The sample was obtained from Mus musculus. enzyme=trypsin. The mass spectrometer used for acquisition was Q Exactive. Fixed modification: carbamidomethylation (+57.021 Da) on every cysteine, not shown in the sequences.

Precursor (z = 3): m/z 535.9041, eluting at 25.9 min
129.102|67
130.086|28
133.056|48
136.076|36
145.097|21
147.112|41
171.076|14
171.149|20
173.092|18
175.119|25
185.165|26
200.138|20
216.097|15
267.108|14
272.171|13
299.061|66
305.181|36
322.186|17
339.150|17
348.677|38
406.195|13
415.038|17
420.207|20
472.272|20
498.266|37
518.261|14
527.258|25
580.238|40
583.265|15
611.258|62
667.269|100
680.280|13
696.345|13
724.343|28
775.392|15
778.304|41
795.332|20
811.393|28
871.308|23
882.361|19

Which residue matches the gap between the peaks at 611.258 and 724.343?
With a residue mass of 113.084, leucine or isoleucine (L/I) matches the gap of 113.085.

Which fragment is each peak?
| m/z | ion |
|---|---|
| 129.102 | y1-H2O |
| 130.086 | y1-NH3 |
| 147.112 | y1 |
| 200.138 | y2-H2O |
| 216.097 | int. SQ |
| 267.108 | int. HE |
| 305.181 | y3 |
| 322.186 | b3 |
| 406.195 | b7 2+ |
| 420.207 | y4 |
| 580.238 | y5 |
| 583.265 | a5 |
| 611.258 | b5 |
| 667.269 | y6 |
| 696.345 | a6 |
| 724.343 | b6 |
| 778.304 | y7-NH3 |
| 795.332 | y7 |
| 882.361 | y8 |

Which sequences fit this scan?
  LAHECLSQSCDSAK (0.99)

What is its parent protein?
Mediator of RNA polymerase II transcription subunit 29 (Med29, Q9DB91), residues 121 to 134.

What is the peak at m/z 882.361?
m/z 882.361 is y8: the last 8 residues (SQSCDSAK), charge 1+.

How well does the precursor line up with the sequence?
Taking 535.9047 as the calculated m/z, the error equals -1.1 ppm.

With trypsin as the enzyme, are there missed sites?
No.